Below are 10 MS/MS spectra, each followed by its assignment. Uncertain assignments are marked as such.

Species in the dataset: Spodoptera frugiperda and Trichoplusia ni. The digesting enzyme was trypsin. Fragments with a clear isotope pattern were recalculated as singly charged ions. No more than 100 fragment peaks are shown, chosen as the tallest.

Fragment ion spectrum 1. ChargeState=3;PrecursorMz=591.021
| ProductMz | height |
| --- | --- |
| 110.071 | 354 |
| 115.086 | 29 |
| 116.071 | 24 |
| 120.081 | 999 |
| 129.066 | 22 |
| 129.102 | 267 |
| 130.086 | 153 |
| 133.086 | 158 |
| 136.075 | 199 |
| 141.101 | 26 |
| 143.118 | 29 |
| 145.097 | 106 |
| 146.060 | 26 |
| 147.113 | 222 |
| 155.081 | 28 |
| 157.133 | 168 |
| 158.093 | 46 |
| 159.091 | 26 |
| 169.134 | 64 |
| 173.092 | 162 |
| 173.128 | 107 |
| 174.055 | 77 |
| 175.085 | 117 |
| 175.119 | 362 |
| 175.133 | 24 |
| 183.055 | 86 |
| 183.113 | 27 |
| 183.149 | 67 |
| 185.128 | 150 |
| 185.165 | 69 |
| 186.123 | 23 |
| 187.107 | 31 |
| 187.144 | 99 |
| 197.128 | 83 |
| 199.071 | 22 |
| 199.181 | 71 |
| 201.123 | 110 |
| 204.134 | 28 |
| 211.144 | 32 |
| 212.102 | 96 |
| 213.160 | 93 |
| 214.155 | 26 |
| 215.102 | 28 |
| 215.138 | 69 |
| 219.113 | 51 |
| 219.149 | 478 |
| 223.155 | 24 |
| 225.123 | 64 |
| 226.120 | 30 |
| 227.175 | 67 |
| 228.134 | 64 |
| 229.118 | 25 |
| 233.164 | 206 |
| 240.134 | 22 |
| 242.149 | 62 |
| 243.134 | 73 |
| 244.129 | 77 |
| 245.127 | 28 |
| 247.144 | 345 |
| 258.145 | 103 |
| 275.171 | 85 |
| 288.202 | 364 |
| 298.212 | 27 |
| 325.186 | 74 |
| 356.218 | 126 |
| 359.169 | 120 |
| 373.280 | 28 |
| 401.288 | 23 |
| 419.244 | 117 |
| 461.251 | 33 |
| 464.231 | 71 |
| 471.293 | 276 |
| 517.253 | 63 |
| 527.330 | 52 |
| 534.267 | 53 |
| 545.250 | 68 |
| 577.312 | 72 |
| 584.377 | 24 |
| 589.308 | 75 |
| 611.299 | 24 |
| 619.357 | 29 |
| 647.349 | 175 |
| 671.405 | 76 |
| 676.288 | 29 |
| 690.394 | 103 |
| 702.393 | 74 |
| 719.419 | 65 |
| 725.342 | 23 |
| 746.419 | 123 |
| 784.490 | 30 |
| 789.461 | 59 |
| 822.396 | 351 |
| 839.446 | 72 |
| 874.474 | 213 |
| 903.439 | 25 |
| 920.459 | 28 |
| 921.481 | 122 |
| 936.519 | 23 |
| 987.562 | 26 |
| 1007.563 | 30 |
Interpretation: YRDVLVQLLSLPVQK (prob. 0.99)
Modifications: none
Theoretical neutral mass: 1770.0404 Da
Explained intensity: 20%
Bonds covered: 10 of 14
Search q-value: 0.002
Stretches of unproven order: Y1-V4, P12-V13
Fragment ions:
y1-18 129.10
y1-17 130.09
imm Y 136.08
y1 147.11
y2-17 258.15
y2 275.17
y4 471.29
b4 534.27
y5 584.38
a5 619.36
b5 647.35
y6 671.41
b6 746.42
y7 784.49
b7 874.47
b8 987.56

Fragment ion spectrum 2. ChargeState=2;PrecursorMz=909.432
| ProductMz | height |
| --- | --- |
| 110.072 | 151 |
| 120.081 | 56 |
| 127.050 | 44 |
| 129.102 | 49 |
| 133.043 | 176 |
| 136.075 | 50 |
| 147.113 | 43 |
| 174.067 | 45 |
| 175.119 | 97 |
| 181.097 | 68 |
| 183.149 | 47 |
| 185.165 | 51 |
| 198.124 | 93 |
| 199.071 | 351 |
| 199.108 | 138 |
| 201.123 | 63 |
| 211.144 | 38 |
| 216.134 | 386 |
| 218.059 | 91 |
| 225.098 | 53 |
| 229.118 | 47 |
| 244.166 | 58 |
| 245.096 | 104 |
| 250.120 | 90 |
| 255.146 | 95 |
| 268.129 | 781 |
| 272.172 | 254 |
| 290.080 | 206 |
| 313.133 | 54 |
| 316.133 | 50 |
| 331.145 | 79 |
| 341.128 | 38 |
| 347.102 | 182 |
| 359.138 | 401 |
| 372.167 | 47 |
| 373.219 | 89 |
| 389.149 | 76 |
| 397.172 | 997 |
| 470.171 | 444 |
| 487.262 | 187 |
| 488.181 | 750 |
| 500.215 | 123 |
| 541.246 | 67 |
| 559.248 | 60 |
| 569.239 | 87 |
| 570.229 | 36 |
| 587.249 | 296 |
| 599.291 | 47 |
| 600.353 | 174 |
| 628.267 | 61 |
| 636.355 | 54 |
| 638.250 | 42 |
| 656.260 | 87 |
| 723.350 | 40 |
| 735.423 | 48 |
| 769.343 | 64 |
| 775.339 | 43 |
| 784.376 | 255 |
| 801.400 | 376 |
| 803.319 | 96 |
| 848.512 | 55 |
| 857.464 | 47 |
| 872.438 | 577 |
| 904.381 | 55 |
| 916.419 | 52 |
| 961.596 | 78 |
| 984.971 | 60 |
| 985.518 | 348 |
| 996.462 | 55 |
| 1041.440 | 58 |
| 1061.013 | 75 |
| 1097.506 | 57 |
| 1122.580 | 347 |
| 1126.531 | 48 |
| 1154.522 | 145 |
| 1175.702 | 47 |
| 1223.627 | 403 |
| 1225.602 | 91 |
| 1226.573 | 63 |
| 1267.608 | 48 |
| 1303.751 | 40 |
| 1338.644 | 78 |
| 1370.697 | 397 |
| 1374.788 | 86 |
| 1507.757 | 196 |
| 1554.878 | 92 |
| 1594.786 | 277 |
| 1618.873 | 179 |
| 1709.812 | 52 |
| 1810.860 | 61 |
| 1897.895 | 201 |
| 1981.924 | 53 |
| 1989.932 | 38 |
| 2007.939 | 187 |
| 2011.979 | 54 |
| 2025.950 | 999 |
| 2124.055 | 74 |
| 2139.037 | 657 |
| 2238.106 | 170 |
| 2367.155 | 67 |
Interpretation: no peptide assigned

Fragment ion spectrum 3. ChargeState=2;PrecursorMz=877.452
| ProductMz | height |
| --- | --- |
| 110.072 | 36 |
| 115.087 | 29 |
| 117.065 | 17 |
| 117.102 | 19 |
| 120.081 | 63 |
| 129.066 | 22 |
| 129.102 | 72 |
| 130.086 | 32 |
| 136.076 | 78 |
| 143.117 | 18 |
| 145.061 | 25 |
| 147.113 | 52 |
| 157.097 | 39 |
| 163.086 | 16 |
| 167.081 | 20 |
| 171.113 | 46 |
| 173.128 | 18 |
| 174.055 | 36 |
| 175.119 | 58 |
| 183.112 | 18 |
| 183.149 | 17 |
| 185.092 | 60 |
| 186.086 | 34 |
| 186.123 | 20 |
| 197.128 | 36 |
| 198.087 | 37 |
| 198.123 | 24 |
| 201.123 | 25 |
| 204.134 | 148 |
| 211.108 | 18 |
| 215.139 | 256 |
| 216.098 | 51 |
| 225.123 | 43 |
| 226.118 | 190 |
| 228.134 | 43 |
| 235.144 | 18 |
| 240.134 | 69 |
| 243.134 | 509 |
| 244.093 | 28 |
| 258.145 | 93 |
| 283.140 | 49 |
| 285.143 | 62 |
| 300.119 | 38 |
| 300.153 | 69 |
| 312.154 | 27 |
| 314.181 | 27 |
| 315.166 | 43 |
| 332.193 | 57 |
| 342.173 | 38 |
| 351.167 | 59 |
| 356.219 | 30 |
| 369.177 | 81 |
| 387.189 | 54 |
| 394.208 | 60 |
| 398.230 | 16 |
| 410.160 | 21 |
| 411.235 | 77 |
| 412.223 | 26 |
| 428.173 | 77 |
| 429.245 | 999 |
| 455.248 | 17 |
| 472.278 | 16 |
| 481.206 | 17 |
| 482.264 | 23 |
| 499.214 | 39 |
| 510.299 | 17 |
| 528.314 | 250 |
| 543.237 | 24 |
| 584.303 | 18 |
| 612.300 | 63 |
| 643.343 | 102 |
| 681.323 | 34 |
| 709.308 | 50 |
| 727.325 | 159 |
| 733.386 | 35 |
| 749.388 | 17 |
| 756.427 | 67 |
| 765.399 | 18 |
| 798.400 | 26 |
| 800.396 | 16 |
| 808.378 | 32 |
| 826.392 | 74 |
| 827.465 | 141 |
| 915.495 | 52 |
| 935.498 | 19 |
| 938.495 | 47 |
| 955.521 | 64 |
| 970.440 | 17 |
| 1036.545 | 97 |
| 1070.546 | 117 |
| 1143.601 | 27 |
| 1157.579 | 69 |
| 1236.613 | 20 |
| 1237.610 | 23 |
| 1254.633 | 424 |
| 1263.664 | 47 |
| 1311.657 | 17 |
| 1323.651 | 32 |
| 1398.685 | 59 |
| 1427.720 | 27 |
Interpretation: no confident match

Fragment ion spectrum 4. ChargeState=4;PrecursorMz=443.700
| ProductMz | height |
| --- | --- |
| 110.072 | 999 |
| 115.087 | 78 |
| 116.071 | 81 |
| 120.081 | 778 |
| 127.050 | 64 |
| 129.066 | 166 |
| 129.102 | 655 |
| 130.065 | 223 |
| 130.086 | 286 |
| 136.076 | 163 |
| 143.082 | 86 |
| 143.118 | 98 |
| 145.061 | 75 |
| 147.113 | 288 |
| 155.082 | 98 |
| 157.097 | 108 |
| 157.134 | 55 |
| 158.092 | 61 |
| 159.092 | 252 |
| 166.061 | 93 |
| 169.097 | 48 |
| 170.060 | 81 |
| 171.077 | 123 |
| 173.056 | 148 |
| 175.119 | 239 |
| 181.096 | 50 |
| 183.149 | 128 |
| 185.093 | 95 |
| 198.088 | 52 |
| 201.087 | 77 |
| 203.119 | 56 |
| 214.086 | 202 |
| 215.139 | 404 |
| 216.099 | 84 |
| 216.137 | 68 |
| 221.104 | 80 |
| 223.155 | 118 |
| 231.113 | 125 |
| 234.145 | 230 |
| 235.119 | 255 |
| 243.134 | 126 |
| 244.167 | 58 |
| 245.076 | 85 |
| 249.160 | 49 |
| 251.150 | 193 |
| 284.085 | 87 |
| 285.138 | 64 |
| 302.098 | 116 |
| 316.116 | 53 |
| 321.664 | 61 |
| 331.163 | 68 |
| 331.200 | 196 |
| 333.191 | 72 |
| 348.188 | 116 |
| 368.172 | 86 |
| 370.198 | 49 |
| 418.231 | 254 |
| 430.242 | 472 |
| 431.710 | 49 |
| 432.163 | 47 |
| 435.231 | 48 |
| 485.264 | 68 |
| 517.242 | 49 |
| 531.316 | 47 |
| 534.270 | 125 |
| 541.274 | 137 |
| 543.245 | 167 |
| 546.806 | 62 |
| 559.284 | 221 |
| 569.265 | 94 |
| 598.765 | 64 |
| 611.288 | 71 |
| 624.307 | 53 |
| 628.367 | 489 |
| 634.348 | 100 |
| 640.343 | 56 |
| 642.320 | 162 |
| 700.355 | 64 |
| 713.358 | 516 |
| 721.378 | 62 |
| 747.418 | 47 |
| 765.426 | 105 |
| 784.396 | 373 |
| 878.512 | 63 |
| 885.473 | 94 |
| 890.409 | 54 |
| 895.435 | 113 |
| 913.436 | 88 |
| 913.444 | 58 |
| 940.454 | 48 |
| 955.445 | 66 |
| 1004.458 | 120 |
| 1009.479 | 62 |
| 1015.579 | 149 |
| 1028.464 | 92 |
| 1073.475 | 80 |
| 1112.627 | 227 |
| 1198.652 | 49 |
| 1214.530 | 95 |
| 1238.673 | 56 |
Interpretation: FM[+15.9949]HLAHHNSM[+15.9949]WNSK (prob. 0.98)
Modifications: oxidation on M2 and oxidation on M10
Theoretical neutral mass: 1770.7719 Da
Explained intensity: 31%
Bonds covered: 6 of 13
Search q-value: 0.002
Stretches of unproven order: F1-H7, S9-M10
Fragment ions:
imm H 110.07
imm F 120.08
y1-18 129.10
y1-17 130.09
y1 147.11
imm W 159.09
y2-18 216.14
b2-64 231.11
y2 234.15
y3-17 331.16
y3 348.19
b6-18^2 368.17
y4-17 517.24
y4 534.27
b7 890.41
b8-64 940.45
y8-64 955.45
b8 1004.46
b9-18 1073.48

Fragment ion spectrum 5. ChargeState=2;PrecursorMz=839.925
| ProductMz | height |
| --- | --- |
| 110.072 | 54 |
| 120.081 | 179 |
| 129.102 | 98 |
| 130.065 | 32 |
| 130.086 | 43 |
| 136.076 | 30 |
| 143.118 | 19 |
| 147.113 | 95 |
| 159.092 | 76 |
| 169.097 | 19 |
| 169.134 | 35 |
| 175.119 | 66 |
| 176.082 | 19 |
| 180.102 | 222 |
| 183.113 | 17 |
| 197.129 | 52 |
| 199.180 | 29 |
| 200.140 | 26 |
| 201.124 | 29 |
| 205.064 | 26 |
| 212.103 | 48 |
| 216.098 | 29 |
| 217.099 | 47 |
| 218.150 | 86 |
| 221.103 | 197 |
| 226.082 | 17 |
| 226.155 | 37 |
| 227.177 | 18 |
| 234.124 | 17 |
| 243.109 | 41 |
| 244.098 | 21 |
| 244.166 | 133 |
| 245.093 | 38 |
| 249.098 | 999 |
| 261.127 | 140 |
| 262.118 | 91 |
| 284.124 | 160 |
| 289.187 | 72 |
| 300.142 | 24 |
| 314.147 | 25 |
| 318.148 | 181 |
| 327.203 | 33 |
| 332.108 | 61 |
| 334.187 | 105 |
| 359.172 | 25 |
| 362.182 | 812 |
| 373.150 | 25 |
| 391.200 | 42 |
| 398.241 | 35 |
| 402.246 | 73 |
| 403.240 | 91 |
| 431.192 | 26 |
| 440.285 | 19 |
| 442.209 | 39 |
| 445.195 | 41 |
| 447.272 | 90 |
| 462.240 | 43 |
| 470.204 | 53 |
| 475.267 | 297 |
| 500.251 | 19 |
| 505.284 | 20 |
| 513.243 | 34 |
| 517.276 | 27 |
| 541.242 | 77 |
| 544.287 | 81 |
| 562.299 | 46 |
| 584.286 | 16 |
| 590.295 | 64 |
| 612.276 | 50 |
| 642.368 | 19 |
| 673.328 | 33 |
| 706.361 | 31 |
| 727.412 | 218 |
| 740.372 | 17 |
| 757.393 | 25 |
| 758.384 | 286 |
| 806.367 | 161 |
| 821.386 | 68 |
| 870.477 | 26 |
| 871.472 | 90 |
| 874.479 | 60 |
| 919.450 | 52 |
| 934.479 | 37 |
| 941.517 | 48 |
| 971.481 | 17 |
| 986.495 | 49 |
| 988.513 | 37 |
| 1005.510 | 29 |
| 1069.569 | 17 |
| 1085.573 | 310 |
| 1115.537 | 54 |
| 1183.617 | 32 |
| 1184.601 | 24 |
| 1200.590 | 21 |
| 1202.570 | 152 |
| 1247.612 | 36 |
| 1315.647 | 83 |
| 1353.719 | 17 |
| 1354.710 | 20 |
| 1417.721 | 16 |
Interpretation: unassigned

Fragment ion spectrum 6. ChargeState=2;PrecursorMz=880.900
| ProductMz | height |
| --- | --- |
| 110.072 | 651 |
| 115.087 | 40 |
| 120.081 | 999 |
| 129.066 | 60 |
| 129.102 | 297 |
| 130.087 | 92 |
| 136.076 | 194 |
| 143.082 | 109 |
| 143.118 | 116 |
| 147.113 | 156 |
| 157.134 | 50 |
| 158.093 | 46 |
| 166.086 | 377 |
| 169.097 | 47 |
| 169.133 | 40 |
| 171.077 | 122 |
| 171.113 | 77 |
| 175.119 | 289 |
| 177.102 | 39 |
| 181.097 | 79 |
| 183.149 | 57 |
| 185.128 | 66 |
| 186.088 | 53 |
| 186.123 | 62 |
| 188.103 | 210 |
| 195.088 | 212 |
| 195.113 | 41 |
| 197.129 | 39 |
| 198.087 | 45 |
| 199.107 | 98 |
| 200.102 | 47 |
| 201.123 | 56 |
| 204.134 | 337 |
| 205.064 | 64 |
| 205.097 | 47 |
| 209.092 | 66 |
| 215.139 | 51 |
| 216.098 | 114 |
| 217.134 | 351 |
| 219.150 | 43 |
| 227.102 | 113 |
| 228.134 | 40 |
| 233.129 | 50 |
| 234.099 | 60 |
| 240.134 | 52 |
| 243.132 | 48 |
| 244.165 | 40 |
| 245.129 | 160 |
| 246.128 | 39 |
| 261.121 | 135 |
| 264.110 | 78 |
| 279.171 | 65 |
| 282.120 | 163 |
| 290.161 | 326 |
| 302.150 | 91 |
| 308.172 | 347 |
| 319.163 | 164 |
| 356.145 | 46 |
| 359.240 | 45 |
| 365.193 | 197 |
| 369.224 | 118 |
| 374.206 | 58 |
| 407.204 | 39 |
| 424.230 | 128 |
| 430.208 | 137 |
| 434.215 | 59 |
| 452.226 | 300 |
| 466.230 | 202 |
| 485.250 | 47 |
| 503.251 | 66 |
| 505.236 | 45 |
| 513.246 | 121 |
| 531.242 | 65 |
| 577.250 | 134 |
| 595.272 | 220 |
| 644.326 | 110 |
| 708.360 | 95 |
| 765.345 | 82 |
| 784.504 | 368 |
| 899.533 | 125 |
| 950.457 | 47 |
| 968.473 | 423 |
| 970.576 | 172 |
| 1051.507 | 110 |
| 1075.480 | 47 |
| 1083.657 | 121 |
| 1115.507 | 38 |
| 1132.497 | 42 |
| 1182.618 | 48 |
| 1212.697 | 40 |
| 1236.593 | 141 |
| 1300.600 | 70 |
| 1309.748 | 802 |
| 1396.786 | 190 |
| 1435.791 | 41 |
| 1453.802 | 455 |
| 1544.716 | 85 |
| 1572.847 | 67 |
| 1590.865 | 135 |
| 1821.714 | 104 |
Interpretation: no peptide assigned

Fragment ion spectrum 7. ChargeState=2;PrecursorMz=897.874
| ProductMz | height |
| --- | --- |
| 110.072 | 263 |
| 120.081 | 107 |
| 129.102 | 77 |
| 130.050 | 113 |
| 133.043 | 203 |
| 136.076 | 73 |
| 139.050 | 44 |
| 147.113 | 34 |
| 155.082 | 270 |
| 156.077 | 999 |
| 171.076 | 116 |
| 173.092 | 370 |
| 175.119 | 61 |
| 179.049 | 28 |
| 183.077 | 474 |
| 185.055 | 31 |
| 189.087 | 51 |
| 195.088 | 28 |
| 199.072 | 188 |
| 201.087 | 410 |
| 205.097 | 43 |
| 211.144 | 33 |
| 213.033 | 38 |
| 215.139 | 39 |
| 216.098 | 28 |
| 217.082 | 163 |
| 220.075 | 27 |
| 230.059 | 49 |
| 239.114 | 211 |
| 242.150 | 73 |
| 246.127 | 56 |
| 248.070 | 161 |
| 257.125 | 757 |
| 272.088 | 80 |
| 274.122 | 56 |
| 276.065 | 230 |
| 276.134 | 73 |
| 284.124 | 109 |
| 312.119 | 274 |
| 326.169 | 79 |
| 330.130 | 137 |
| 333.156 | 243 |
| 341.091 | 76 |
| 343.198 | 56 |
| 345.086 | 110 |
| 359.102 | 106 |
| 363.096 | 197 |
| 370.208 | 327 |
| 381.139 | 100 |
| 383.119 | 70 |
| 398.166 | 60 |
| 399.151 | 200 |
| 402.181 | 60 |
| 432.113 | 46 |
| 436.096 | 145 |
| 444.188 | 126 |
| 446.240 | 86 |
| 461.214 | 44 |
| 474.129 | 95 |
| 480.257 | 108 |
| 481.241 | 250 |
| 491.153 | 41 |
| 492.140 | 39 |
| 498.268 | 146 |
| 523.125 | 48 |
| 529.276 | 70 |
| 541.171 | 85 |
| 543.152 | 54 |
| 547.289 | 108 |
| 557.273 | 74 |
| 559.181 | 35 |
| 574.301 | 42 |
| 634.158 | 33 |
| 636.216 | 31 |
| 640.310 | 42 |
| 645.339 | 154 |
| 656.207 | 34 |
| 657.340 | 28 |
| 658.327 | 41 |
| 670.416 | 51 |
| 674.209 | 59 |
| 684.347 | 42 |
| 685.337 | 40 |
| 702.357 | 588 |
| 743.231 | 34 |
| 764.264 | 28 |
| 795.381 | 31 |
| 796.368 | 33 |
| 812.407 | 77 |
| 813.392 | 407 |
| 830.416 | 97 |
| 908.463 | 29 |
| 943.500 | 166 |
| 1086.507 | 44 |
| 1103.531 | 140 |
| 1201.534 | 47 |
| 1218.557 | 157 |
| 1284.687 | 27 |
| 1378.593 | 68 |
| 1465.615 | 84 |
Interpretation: unidentified

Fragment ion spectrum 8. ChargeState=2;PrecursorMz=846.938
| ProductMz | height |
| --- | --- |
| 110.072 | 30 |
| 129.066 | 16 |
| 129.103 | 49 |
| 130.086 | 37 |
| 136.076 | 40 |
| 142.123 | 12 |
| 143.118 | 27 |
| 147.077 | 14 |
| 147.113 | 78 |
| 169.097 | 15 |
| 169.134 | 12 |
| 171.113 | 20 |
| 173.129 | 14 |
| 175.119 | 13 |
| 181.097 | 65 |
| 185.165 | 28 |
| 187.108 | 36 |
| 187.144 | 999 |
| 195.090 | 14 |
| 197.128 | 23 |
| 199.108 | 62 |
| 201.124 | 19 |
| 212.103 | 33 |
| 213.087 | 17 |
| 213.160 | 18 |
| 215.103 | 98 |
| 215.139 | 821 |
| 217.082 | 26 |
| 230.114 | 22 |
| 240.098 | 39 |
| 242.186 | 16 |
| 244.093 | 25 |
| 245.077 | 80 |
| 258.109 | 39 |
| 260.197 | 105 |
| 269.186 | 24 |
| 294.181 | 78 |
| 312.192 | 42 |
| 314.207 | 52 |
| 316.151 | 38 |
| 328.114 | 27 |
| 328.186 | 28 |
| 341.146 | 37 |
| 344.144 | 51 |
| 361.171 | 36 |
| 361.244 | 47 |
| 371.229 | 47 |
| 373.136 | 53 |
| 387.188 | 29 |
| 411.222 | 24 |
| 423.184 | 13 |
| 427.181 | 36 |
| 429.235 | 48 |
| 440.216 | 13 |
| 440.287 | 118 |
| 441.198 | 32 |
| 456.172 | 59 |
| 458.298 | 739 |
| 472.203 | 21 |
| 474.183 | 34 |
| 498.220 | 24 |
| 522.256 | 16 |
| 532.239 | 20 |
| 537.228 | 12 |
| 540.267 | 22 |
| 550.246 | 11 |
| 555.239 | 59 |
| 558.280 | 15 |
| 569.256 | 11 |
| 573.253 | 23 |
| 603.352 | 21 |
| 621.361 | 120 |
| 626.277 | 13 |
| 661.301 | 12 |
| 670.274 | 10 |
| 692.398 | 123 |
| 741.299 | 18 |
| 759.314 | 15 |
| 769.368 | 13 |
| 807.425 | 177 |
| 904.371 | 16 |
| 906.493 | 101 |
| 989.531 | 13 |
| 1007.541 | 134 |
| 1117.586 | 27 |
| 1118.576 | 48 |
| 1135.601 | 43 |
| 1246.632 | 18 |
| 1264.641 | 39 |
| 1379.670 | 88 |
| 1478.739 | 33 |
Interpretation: TLVDEQTVDAYPTIK (prob. 0.99)
Modifications: none
Theoretical neutral mass: 1691.8618 Da
Explained intensity: 87%
Bonds covered: 13 of 14
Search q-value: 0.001
Source protein: SFRICE_010949 (LOC118282395, A0A2H1V995)
Stretches of unproven order: T1-L2
Fragment ions:
y1-18 129.10
y1-17 130.09
imm Y 136.08
y1 147.11
internal PT-28 171.11
internal TV-28 173.13
internal PT-18 181.10
internal LV-28 185.17
internal VD-28 187.11
a2 187.14
b2-18 197.13
internal PT 199.11
internal TV 201.12
internal QT-18 212.10
internal LV 213.16
internal VD 215.10
b2 215.14
internal DE-28 217.08
internal QT 230.11
internal EQ-18 240.10
y2-18 242.19
internal DE 245.08
internal EQ 258.11
y2 260.20
internal PTI-18 294.18
internal PTI 312.19
b3 314.21
internal TVD 316.15
internal LVD 328.19
internal VDE 344.14
y3 361.24
internal DEQ 373.14
internal TVDA 387.19
b4-18 411.22
b4 429.24
y4-18 440.29
y4 458.30
internal VDEQ 472.20
internal DEQT 474.18
b5-18 540.27
b5 558.28
y5-18 603.35
y5 621.36
y6 692.40
b7-18 769.37
y7 807.43
y8 906.49
y9-18 989.53
y9 1007.54
y10-18 1117.59
y10-17 1118.58
y10 1135.60
y11-18 1246.63
y11 1264.64
y12 1379.67
y13 1478.74

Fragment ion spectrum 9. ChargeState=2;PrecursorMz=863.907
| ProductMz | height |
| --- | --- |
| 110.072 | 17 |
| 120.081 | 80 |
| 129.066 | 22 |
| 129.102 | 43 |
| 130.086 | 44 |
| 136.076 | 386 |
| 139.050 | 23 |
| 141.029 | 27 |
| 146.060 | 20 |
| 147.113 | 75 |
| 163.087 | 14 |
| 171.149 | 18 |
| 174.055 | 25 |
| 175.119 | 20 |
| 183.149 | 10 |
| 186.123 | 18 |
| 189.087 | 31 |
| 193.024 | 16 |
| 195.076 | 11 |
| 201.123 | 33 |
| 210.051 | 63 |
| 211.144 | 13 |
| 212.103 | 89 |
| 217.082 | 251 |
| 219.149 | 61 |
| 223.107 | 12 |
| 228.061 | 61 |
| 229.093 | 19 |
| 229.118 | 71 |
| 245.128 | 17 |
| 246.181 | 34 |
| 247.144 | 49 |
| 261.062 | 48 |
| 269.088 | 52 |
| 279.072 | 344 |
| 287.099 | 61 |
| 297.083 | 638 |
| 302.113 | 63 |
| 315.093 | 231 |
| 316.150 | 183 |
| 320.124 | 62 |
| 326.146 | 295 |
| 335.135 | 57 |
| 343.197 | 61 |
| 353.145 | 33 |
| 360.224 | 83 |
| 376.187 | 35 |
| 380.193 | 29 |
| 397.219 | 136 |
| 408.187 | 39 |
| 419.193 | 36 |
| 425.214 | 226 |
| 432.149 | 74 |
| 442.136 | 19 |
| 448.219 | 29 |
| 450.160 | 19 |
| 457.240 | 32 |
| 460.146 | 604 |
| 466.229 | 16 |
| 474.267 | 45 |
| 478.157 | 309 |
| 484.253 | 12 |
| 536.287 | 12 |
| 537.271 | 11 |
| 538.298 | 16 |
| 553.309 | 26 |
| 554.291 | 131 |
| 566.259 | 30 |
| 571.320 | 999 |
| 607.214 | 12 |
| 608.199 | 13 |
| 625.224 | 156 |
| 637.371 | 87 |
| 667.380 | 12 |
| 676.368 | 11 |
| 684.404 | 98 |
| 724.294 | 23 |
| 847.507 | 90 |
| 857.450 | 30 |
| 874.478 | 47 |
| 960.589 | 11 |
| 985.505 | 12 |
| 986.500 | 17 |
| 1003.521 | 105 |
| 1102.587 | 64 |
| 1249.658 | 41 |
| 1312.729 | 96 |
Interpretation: no reliable match

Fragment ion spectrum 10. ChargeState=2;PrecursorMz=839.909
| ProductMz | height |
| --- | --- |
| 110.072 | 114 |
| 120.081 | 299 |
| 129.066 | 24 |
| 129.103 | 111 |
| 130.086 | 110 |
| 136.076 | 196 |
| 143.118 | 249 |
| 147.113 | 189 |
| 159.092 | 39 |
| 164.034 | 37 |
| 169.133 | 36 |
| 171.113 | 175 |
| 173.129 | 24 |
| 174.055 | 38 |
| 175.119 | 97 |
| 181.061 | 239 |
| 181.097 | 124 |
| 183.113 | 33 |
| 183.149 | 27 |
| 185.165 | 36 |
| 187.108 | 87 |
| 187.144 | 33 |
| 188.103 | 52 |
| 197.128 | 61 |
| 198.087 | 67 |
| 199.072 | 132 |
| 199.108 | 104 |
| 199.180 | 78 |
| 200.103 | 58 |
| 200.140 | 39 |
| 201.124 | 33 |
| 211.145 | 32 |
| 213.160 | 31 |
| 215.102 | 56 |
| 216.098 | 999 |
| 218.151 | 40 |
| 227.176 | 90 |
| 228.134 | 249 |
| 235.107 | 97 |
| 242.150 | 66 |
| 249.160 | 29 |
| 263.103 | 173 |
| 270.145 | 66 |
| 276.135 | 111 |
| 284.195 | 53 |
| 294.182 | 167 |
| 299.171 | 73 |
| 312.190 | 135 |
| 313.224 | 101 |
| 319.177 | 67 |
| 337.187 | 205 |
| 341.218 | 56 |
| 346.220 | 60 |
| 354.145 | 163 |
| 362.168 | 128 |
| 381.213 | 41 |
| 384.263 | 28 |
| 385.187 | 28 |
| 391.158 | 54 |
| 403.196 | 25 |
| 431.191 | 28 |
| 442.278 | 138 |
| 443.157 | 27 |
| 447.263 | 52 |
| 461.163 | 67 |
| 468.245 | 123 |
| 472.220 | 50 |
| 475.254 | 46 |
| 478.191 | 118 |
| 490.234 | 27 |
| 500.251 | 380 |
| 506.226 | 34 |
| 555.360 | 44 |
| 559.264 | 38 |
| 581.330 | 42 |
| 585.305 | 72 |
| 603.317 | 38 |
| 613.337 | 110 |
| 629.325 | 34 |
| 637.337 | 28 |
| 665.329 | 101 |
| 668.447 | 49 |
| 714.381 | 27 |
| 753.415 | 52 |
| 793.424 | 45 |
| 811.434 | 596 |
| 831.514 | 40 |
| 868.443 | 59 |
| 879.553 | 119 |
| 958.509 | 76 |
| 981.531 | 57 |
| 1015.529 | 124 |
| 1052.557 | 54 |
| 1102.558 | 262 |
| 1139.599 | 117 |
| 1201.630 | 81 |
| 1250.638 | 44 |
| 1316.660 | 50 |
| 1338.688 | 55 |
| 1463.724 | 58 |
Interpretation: unidentified